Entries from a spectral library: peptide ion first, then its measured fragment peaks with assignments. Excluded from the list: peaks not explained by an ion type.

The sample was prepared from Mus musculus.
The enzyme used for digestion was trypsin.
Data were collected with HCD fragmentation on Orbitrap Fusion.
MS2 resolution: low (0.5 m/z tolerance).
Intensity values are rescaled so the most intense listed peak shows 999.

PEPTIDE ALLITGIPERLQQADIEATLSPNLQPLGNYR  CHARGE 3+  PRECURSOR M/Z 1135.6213
156.98	591	y(1)-H2O or a(2)
175.17	122	y(1)
185.18	198	b(2)
298.22	286	b(3)
411.30	172	b(4)
541.39	137	a(6)
569.35	286	b(6)
586.28	118	y(10)²⁺
682.33	238	b(7)
719.40	781	y(6)
720.47	223	y(6) iso1
810.53	186	b(15)²⁺
847.35	255	y(7)
848.42	151	y(7) iso1
960.51	169	y(8)
1008.66	171	b(19)-H2O²⁺
1171.63	999	y(10)
1172.70	499	y(10) iso1
1258.64	666	y(11)
1259.62	525	y(11) iso1
1362.41	431	y(24)²⁺
1497.77	126	y(27)²⁺
Probability correct: 99%

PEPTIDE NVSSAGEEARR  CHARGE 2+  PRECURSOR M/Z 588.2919
175.10	368	y(1)
186.13	681	a(2)
214.14	385	b(2)
301.22	70	b(3)
313.24	72	y(2)-H2O
384.24	67	y(3)-H2O
402.29	129	y(3)
481.85	317	y(9)²⁺
579.15	999	prec-H2O²⁺
643.26	51	y(5)-NH3
645.23	46	b(7)
700.37	152	y(6)-NH3
788.34	125	y(7)
858.34	108	y(8)-NH3
875.36	88	y(8)
945.37	393	y(9)-NH3
946.45	181	y(9)-NH3 iso1
962.43	308	y(9)
963.44	172	y(9) iso1
1001.40	179	b(10)
1002.38	109	b(10) iso1
Probability correct: 99%

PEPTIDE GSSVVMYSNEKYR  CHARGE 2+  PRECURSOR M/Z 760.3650
136.06	93	Y immonium
175.07	137	y(1)
303.19	181	a(4)
313.14	527	b(4)-H2O
331.05	207	b(4)
412.23	137	b(5)-H2O
430.27	156	b(5)
466.24	121	y(3)
480.27	103	y(7)²⁺
545.87	240	y(8)²⁺
595.40	277	y(4)
796.45	509	y(6)
797.46	246	y(6) iso1
959.47	769	y(7)
960.44	345	y(7) iso1
1073.49	75	y(8)-NH3
1090.52	999	y(8)
1091.51	738	y(8) iso1
1172.63	68	y(9)-NH3
1173.58	54	y(9)-NH3 iso1
1189.63	642	y(9)
1190.65	453	y(9) iso1
Probability correct: 98%